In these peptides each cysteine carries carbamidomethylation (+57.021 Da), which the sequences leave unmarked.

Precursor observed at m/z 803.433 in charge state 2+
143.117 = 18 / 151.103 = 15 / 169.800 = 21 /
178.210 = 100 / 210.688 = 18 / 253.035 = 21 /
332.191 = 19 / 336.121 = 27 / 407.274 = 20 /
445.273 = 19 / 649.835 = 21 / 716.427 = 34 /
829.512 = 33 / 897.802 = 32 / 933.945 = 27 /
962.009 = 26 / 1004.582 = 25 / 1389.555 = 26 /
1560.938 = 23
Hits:
1. STM(+15.99)VNDILATVLANK - 90%
Calculated monoisotopic mass: 1604.8444 Da
Intensity explained: 25%
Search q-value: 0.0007
Protein's organism: Mycolicibacterium smegmatis
Observed mass: 1604.851 Da
Ions assigned: 332.191 y3 +ANK, 445.273 y4 +L, 716.427 y7 +ATV, 829.512 y8 +L, 336.121 b3 +STM(+15.99)

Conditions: The sample analysed here came from Mycolicibacterium smegmatis. Sample conditions: material: cells; genotype: CarD-FLAG; treatment: anhydrotetracycline induction; dose: 1 ng/mL anhydrotetracycline; time: exponential phase (6 h); medium: Middlebrook 7H9 with 0.2% glycerol and 0.05% Tween 80; extract: anti-FLAG immunoprecipitation eluate. The proteins were cleaved with trypsin. MS instrument: Orbitrap Fusion Lumos | fragmentation: HCD.